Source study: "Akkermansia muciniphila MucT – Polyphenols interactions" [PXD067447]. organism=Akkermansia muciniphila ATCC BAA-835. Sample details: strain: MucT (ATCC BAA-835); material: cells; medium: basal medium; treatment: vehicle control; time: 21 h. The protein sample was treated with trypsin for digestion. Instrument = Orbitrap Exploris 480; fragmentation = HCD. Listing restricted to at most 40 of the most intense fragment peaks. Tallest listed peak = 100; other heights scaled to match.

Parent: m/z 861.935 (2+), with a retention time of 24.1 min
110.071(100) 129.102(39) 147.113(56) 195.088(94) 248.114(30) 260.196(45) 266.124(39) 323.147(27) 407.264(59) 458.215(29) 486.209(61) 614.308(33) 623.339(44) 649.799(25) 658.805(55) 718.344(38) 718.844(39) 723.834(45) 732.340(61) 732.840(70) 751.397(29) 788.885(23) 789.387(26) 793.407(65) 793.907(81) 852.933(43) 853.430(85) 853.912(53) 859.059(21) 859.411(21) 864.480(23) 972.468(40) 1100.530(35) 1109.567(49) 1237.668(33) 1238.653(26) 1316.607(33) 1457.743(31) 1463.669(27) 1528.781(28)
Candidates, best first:
* HGAGYKNMLQSEFIK | 99%
Chemical formula: C77H119N21O22S
Bonds covered: 12 of 14
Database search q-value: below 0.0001
Species: Akkermansia muciniphila
Peak labels:
  110.071 immonium H
  195.088 b2
  853.430 parent-H2O++ M+1
  793.907 y14++ M+1
  732.840 b13++ M+1
  793.407 y14++
  486.209 b5
  732.340 b13++
  407.264 y3
  147.113 y1
  658.805 b12++
  1109.567 y9
  260.196 y2
  623.339 y5
  852.933 parent-H2O++
  972.468 b9
  129.102 y1-H2O
  266.124 b3
  1100.530 b10
  614.308 b6
  1237.668 y10
  1316.607 b12
  1457.743 y12
  248.114 b3-H2O
  458.215 a5
  751.397 y6
  1528.781 y13
  323.147 b4
  1463.669 b13
  789.387 b14++ M+1
  649.799 b12-H2O++
  788.885 b14++
  864.480 y7